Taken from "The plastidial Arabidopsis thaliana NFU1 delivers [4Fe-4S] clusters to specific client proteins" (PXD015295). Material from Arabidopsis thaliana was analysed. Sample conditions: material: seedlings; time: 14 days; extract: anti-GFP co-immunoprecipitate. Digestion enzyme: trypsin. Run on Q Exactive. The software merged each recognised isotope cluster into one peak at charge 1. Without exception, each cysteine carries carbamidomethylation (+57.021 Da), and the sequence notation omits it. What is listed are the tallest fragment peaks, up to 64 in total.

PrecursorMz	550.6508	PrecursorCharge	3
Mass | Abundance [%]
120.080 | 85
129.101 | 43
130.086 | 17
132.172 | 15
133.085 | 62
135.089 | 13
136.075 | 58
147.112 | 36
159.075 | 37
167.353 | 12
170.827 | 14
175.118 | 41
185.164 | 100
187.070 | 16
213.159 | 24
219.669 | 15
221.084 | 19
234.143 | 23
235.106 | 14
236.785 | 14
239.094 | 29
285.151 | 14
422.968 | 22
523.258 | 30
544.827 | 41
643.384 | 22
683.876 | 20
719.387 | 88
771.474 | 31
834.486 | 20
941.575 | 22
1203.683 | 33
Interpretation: VIAYDFGIKQNILR (99%)
PTMs: none; Molecular formula: C77H124N20O20; Intensity explained: 56%; Backbone bonds with an ion: 8 of 13; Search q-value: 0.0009; Neutral mass: 1648.931 Da
Peak identities: {"120.080": "immonium F", "136.075": "immonium Y", "175.118": "y1", "185.164": "a2", "213.159": "b2", "235.106": "internal AY", "544.827": "y9^2", "643.384": "y5", "683.876": "y11^2", "719.387": "y12^2", "771.474": "y6", "941.575": "y8", "1203.683": "y10"}